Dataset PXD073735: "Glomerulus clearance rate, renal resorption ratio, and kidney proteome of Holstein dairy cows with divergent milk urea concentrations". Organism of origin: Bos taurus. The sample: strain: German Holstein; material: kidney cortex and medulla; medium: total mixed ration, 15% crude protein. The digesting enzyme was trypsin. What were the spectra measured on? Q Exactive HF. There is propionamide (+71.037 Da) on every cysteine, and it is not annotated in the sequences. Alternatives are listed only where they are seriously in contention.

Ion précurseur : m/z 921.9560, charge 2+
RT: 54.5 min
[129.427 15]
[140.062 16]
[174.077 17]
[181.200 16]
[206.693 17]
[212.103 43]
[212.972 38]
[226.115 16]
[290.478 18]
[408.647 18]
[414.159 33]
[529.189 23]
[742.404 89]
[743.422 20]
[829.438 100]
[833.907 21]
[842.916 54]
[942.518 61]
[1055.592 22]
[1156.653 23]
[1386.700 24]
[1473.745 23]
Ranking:
#1 ASPNSDDTILSPQELQK (almost certain)
Mods: none; Elemental formula: C77H127N21O31; Mass error: -1.8 ppm; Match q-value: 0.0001; From protein: Armadillo repeat-containing X-linked protein 3 (ARMCX3, E1BE36); Residues: 109-125; Order not fixed by the main ion series: A1-S2, P3-N4, P12-K17
Matched peaks:
- 742.404: y6
- 829.438: y7 +S
- 942.518: y8 +L
- 1055.592: y9 +I
- 1156.653: y10 +T
- 1386.700: y12 +DD
- 1473.745: y13 +S
- 842.916: y15^2+ +PN
- 833.907: y15-H2O^2+
- 212.103: internal PN
- 226.115: internal PQ
- 414.159: internal PNSD